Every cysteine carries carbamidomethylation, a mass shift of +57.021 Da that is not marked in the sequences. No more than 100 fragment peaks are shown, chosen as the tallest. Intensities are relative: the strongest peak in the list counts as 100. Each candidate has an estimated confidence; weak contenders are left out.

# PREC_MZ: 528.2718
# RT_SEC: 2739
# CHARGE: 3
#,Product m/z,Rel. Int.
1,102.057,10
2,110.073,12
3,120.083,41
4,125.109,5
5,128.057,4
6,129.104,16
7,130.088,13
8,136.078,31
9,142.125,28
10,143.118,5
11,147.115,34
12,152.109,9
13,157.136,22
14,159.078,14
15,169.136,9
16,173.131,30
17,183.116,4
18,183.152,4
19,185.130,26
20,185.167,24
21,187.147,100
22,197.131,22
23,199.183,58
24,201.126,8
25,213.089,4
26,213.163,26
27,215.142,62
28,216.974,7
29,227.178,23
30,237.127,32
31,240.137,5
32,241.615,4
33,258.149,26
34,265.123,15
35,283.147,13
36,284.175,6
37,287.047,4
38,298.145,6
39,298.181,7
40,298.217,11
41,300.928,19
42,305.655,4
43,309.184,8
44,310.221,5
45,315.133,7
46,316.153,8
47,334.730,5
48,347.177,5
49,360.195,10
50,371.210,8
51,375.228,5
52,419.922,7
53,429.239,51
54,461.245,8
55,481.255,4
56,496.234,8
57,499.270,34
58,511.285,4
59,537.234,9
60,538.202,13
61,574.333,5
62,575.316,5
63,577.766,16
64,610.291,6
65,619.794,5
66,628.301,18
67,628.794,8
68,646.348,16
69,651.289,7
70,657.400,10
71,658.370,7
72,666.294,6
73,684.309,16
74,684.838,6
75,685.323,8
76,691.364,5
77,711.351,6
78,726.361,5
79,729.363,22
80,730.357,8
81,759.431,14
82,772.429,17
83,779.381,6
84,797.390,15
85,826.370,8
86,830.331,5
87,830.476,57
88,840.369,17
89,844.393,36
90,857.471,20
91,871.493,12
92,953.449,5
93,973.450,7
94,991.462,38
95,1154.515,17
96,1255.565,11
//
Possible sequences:
1) ITLTYFDTEGASHK [near certain, 99%]
Modifications: none | Chemical formula: C71H107N17O24 | Precursor mass error: +16.5 ppm | Share of listed intensity explained: 40% | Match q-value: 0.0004 | Species: Carnobacterium divergens | Precursor neutral mass: 1581.794 Da | Order not fixed by the main ion series: I1-T2, T8-E9, G10-A11
Peak assignments: imm E = 102.057, imm H = 110.073, imm F = 120.083, y1-H2O = 129.104, y1-NH3 = 130.088, imm Y = 136.078, y1 = 147.115, a2 = 187.147, b2-H2O = 197.131, b2 = 215.142, y2 = 284.175, y6-H2O^2 = 305.655, b3-H2O = 310.221, y3 = 371.210, y5-H2O = 481.255, y9^2 = 496.234, y5 = 499.270, b5-H2O = 574.333, y10^2 = 577.766, y12^2 = 684.838, y7-H2O = 711.351, y13-H2O^2 = 726.361, y7 = 729.363, y8-H2O = 826.370, y8 = 844.393, y9-H2O = 973.450, y9 = 991.462, y10 = 1154.515, y11 = 1255.565
Looks chimeric with: LIAIAAEVEK (2+, m/z 528.83): b2 = 227.178, b3 = 298.217, y3 = 375.228, y6 = 646.348, y7 = 759.431, y8 = 830.476

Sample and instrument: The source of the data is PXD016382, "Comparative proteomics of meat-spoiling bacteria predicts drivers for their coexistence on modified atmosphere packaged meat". Sample conditions: material: bacterial cells; medium: meat simulation medium; time: exponential growth phase. Digestion: trypsin. Peptides were fragmented with HCD and the spectra were recorded on Q Exactive HF-X.